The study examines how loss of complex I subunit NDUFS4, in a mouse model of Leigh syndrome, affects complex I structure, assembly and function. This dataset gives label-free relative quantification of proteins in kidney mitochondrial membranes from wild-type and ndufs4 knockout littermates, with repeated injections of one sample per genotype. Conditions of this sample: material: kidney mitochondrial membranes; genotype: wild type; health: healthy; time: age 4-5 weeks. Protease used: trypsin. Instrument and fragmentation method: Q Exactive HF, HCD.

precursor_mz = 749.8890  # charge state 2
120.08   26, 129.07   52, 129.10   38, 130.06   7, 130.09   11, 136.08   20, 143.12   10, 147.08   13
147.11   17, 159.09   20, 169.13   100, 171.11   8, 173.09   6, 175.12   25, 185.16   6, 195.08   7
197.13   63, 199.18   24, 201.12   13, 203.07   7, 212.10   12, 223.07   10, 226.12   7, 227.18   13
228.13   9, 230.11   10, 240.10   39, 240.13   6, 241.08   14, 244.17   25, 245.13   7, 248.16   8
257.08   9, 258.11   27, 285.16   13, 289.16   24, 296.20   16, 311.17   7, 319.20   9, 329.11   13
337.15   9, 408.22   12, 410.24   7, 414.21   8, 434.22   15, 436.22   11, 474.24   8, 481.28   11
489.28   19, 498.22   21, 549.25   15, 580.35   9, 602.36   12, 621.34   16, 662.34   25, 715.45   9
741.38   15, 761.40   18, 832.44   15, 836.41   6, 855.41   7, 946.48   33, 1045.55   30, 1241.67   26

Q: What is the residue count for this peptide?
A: It has 14 residues.

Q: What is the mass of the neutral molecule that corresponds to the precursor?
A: The value is 1497.763 Da, the product of (m/z − 1.00728) and 2.

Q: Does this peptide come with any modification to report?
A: No reportable modification.

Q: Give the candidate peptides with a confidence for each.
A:
  EQPVVNAVIDDATK	very strong, 99%

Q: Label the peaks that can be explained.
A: 129.10 = y1-H2O, 130.09 = y1-NH3, 147.11 = y1, 230.11 = a2, 240.10 = b2-H2O, 241.08 = b2-NH3, 248.16 = y2, 258.11 = b2, 285.16 = VNA internal, 296.20 = PVV internal, 319.20 = y3, 337.15 = b3-H2O, 410.24 = PVVN internal, 434.22 = y4, 436.22 = b4-H2O, 481.28 = PVVNA internal, 549.25 = y5, 580.35 = PVVNAV internal, 621.34 = y12++, 662.34 = y6, 741.38 = p-NH3++, 761.40 = y7, 832.44 = y8, 946.48 = y9, 1045.55 = y10, 1241.67 = y12